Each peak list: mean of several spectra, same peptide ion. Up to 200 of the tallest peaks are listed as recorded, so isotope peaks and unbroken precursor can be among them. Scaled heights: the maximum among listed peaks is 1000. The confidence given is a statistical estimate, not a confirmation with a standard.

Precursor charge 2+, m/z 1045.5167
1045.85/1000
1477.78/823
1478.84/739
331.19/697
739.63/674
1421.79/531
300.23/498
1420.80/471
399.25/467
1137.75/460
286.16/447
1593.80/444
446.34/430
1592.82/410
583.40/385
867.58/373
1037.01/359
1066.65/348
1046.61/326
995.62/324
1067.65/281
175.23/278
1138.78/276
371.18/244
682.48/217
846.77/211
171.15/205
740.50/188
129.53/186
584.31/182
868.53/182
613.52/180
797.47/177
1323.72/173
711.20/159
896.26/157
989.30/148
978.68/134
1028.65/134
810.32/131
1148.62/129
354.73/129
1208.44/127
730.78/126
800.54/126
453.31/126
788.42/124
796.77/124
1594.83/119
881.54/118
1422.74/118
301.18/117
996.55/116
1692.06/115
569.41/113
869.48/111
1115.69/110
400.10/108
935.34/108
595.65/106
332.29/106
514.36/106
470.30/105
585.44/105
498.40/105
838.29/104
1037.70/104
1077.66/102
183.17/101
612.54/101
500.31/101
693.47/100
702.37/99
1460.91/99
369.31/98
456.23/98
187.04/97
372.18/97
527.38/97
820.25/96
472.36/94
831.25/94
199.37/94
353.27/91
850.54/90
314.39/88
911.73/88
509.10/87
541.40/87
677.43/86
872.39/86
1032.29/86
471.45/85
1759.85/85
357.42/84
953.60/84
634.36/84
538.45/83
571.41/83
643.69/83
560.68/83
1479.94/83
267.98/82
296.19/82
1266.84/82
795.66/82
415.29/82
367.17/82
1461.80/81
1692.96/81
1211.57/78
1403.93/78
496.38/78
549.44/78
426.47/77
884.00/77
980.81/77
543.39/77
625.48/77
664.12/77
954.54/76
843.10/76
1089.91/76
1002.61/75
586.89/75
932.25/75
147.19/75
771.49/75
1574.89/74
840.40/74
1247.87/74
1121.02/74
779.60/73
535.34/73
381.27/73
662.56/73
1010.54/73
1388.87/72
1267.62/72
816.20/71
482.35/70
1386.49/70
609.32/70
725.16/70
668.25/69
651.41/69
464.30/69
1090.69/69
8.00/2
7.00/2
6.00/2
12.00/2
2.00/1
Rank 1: IGEVVDGPGEAAQGQVHDGVR
Confidence: 0.99
Other possibilities: none
Elemental formula: C87H140N28O32; Matched intensity: 48%; Cleavages seen: 18 of 20; Order not shown by the fragments: G14-Q15, G19-V20
Peak annotations: 1477.78 (y15); 1478.84 (y15 isotope); 331.19 (y3); 739.63 (y15^2); 300.23 (b3); 1420.80 (y14); 399.25 (b4); 1137.75 (y11); 1593.80 (y16 isotope); 446.34 (y4); 1592.82 (y16); 583.40 (y5); 867.58 (y8); 1037.01 (p-H2O^2); 1066.65 (y10); 995.62 (y9); 1067.65 (y10 isotope); 175.23 (y1); 1138.78 (y11 isotope); 682.48 (y6); 171.15 (b2); 584.31 (y5 isotope); 868.53 (y8 isotope); 613.52 (b6); 1323.72 (y13); 896.26 (y18^2); 989.30 (y20^2); 996.55 (y9 isotope); 1692.06 (y17); 569.41 (y11^2); 400.10 (b4 isotope); 470.30 (a5); 498.40 (b5); 1077.66 (b12-H2O); 850.54 (y8-NH3); 1759.85 (b18); 953.60 (b10); 1266.84 (y12); 1692.96 (y17 isotope); 381.27 (b4-H2O); 662.56 (y13^2)

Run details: Species sampled: Zea mays. Fragmentation was done with HCD. Expect fragment mass errors of up to 0.5 m/z.